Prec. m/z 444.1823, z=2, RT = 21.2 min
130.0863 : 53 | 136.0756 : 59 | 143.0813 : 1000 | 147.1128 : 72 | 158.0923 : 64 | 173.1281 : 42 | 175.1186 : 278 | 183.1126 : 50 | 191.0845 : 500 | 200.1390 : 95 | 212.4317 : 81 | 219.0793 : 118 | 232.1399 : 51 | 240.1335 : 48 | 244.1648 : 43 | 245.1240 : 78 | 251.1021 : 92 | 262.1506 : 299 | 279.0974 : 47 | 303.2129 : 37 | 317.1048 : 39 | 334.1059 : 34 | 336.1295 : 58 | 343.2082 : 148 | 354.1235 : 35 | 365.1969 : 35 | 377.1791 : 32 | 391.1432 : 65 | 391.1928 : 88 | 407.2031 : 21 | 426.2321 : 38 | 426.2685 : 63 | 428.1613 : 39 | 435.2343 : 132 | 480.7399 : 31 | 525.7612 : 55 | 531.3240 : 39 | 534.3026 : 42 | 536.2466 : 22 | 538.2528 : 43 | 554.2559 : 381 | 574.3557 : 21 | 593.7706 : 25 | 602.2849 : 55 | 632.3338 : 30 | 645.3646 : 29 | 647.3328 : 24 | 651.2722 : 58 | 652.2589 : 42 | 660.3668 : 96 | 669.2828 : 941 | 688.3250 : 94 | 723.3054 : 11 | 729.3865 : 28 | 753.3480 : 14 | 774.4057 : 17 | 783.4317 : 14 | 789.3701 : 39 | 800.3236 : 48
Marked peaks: 175.1186 = y1 +R, 262.1506 = y2 +S, 391.1928 = y3 +E, 554.2559 = y4 +Y, 669.2828 = y5 +D, 800.3236 = y6 +M, 219.0793 = b2 +SM, 334.1059 = b3 +D, 158.0923 = y1-17, 245.1240 = y2-17, 536.2466 = y4-18, 651.2722 = y5-18, 652.2589 = y5-17, 191.0845 = a2, 251.1021 = int. DY-28, 279.0974 = int. DY, 136.0756 = imm. Y
Peptide: SMDYESR (prob. 99%)
Modifications: none; Precursor error: +1.1 ppm; Matched intensity: 51%; Bond coverage: 6 of 6; From protein: Paternally-expressed gene 3 protein (Peg3, Q3URU2); Residues: 90-96; Observed mass: 886.350 Da; Order not fixed by the main ion series: none

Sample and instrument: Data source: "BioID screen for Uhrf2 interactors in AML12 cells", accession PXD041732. The sample under study is from Mus musculus. The study asks which proteins interact with the ubiquitin ligase Uhrf2 in hepatocytes, since Uhrf2 regulates liver regeneration. AML12 cells with doxycycline-inducible Uhrf2-BioID were biotin-labelled, some also treated with the proteasome inhibitor MG-132, and biotinylated proteins were pulled down with streptavidin for mass spectrometry. Conditions of this sample: strain: AML12; material: hepatocyte cell line cells; genotype: doxycycline-inducible Uhrf2-BioID; treatment: doxycycline + MG-132; dose: doxycycline 10 ug/ml, MG-132 5 uM; medium: DMEM, 10% FBS, 1% penicillin/streptomycin, 50 uM biotin; extract: streptavidin pull-down of biotinylated proteins. The peptides result from digestion with trypsin. Acquisition instrument: Q Exactive HF.